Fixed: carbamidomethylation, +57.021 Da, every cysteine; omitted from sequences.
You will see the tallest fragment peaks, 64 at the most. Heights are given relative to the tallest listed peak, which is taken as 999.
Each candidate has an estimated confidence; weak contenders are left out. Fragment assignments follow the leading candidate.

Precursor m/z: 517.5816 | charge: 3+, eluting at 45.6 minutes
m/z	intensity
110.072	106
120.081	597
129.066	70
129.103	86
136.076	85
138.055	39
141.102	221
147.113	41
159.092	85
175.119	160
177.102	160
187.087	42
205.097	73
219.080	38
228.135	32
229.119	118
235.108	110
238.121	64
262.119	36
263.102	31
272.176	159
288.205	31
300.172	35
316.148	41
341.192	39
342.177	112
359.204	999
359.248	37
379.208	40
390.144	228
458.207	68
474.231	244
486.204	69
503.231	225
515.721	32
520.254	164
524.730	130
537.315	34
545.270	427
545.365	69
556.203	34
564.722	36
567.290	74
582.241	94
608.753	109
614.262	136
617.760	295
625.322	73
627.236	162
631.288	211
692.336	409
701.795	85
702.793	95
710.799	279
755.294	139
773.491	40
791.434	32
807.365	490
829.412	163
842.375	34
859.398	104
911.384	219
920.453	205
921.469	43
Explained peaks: 175.12: y1 | 359.20: y3 | 474.23: y4 | 545.27: y5 | 692.34: y6 | 807.37: y7 | 920.45: y8 | 219.08: b2 | 390.14: b4 | 503.23: b5 | 631.29: b6 | 859.40: b8 | 341.19: y3-H2O | 342.18: y3-NH3 | 486.20: b5-NH3 | 567.29: b6-CH4SO | 614.26: b6-NH3 | 842.38: b8-NH3 | 228.14: internal NL | 229.12: internal ID | 235.11: internal DF-CO | 263.10: internal DF | 120.08: immonium F
Candidate peptides:
  AM(ox)GNLQIDFADPSR (confidence 0.99)
Modified residues: oxidation on M2; Elemental formula: C65H103N19O23S; Precursor error: +2.2 ppm; Neutral mass: 1549.723 Da

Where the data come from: Source species: Homo sapiens. Proteins were cut into peptides with trypsin. MS/MS fragmentation: HCD.